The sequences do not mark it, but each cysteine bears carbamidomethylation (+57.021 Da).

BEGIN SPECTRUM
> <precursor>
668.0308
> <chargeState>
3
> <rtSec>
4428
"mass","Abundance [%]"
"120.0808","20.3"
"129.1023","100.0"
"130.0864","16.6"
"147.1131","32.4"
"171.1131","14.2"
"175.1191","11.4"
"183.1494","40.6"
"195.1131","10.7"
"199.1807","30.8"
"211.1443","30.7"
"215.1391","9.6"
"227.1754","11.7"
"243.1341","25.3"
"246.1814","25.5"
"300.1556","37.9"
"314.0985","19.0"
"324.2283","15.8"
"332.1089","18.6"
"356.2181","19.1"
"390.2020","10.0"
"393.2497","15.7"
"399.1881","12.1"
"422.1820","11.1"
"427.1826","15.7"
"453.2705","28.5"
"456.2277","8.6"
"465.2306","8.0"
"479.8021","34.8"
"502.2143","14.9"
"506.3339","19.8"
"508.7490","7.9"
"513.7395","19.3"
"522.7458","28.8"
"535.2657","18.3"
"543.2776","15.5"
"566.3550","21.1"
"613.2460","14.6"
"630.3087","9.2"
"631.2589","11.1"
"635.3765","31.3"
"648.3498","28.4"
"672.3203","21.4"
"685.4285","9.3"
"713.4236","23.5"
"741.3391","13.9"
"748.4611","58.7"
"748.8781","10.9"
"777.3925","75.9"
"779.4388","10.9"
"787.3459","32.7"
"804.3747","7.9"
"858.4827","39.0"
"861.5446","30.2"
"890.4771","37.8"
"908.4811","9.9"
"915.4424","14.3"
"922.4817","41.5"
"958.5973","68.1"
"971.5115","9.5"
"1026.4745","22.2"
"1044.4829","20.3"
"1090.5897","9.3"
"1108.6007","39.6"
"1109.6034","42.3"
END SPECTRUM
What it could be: {"N(deam)GLKEEDKEPLIELFVK": "99%"}
PTMs: deamidation on N1; Formula: C91H148N20O30; Bond coverage: 12 of 16; Protein: Chloride intracellular channel protein 4 (CLIC4, Q9Y696); Residues: 8-24; Order not shown by the fragments: N1-E5
Annotated peaks: 147.1131 y1; 246.1814 y2; 393.2497 y3; 506.3339 y4; 635.3765 y5; 748.4611 y6; 861.5446 y7; 958.5973 y8; 479.8021 y8²⁺; 543.2776 b5; 672.3203 b6; 787.3459 b7; 915.4424 b8; 1044.4829 b9; 522.7458 b9²⁺; 748.8781 b13²⁺; 129.1023 y1-H2O; 130.0864 y1-NH3; 1026.4745 b9-H2O; 513.7395 b9-H2O²⁺; 324.2283 internal-PLI; 356.2181 internal-LIE; 390.2020 internal-ELF; 453.2705 internal-EPLI; 502.2143 internal-KEED; 566.3550 internal-PLIEL; 713.4236 internal-PLIELF; 120.0808 imm F

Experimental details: The sample analysed here came from Homo sapiens. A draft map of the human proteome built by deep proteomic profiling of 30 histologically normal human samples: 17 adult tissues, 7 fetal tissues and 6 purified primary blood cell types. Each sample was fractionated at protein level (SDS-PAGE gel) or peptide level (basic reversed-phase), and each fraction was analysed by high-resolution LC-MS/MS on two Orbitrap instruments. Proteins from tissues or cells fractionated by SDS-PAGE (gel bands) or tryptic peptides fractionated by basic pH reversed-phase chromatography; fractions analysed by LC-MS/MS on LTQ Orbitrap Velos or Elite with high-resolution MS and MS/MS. Experimental condition: clinical group: histologically normal; time: adult; material: colon; extract: basic reversed-phase peptide fractionation; method: basic reversed-phase fractionation, LTQ Orbitrap Elite; fraction: 11. Fragmentation | HCD.